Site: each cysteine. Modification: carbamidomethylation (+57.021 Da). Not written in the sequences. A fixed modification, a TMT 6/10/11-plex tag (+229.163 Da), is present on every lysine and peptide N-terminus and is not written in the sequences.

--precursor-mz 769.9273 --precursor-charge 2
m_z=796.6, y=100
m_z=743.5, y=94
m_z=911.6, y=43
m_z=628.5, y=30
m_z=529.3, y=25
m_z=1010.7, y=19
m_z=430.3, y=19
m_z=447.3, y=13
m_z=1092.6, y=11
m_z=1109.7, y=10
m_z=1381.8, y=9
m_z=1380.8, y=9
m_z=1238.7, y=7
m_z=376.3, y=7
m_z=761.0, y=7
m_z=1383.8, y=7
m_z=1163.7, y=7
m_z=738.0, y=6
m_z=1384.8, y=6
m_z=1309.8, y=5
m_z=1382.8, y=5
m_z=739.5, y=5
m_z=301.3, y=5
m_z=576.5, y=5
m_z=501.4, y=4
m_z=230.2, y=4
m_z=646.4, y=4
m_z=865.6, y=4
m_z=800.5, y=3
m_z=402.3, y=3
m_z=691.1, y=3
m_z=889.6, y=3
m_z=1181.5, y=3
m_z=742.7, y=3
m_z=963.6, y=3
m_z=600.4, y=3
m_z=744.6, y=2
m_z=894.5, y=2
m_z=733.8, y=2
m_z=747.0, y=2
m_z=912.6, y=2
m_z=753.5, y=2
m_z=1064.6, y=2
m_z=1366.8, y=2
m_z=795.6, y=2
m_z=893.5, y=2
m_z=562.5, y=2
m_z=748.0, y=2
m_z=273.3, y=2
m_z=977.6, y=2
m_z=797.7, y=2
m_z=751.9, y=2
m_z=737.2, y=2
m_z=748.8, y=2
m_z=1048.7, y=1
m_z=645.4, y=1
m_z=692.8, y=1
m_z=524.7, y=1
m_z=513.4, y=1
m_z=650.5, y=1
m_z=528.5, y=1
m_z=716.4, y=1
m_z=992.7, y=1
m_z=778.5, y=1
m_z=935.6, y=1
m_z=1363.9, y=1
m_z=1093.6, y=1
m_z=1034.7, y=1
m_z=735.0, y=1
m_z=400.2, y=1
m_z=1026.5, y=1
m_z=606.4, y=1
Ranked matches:
- AEVVN[+0.9840]GYEAK (prob. 0.99)
Mods: deamidation on N5; Chemical formula: C63[13C]8H113N13[15N]2O22; Calculated mass: 1537.8394 Da; Mass error: +0.4 ppm; Backbone bonds with an ion: 9 of 9; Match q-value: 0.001; Measured neutral mass: 1537.840 Da
Ions assigned: 796.6 (y5+), 743.5 (b5+), 911.6 (y6+), 628.5 (b4+), 529.3 (b3+), 1010.7 (y7+), 430.3 (b2+), 447.3 (y2+), 1092.6 (b8+), 1109.7 (y8+), 1238.7 (y9+), 376.3 (y1+), 761.0 (precursor-H2O++), 1163.7 (b9+), 739.5 (y4+), 301.3 (b1+), 576.5 (y3+), 501.4 (a3+), 800.5 (b6+), 402.3 (a2+), 963.6 (b7+), 600.4 (a4+), 744.6 (b5+ isotope), 894.5 (y6-NH3+), 912.6 (y6+ isotope), 797.7 (y5+ isotope), 1093.6 (b8+ isotope)

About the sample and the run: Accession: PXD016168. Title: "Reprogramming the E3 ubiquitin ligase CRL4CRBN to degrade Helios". Species sampled: Homo sapiens. The sample: run type: fraction series; strain: Jurkat; material: cells; health: T-cell acute lymphoblastic leukemia cell line; time: 4 hours; tmt channels: vehicle (DMSO) x3, ALV1 1 µM, ALV2 1 µM; fraction: 18. The digest was prepared with trypsin. The fragmentation method was CID, and the measurements were made on Orbitrap Fusion Lumos. MS2 resolution: low (0.5 m/z tolerance).